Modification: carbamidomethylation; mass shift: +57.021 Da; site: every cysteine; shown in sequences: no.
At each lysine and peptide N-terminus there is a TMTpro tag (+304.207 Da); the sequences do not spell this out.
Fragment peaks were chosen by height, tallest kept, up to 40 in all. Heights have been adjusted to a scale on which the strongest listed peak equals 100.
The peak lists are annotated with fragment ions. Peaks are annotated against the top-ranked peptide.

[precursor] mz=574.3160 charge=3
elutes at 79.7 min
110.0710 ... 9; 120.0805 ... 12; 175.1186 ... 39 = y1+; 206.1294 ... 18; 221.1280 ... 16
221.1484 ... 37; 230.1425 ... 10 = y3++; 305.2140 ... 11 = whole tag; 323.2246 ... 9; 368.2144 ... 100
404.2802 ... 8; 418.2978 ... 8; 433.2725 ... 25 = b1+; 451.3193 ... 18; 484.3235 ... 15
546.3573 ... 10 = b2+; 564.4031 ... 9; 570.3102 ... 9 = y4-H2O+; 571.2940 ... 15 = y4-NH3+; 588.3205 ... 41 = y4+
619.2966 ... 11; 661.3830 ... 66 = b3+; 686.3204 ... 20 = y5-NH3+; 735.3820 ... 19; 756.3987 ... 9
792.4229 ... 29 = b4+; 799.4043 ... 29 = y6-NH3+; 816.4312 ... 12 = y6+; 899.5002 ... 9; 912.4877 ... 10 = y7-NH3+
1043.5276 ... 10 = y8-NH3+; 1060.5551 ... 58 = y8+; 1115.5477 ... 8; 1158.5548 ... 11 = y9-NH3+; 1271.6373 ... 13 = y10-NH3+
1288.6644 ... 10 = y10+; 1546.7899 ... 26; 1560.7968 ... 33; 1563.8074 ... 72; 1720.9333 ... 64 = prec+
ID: QLDMILDEQRR
Reliability: 99%
Modified residues: only the fixed ones; Calculated mass: 1719.9262 Da; Intensity explained: 52%; Backbone bonds with an ion: 8 of 10; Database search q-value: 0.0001; Protein: Protein ERGIC-53 (Lman1, Q9D0F3); Position in protein: 359-369; Organism: Mus musculus; Residues whose order the peaks leave open: L6-D7, Q9-R10

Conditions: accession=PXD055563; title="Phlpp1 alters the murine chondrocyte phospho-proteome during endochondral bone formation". In terms of species, the sample is from Mus musculus. The sample: material: chondrocytes; extract: total protein (unenriched); fraction: 12. The proteins had been digested by trypsin. The instrument was Orbitrap Fusion Lumos.